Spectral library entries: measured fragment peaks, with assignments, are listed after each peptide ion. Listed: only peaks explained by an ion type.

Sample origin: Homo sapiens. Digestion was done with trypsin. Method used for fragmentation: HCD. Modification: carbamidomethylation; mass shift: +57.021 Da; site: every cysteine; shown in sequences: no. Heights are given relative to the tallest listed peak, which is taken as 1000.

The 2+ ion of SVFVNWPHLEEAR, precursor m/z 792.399
120.08 324 "F immonium"
159.11 121 "a2"
175.12 196 "y1"
187.11 174 "b2"
219.15 141 "int VF-CO"
235.12 55 "int PH"
246.16 107 "y2"
247.14 113 "int VF"
334.17 260 "b3"
361.19 120 "int FVN"
375.20 73 "y3"
426.22 92 "y7²⁺"
547.28 50 "b5"
617.32 74 "y5"
699.35 68 "y11²⁺"
754.38 87 "y6"
783.89 54 "p-NH3²⁺"
851.43 1000 "y7"
1037.51 233 "y8"
1151.55 390 "y9"
1250.62 115 "y10"
1397.69 63 "y11"
Reliability: 0.99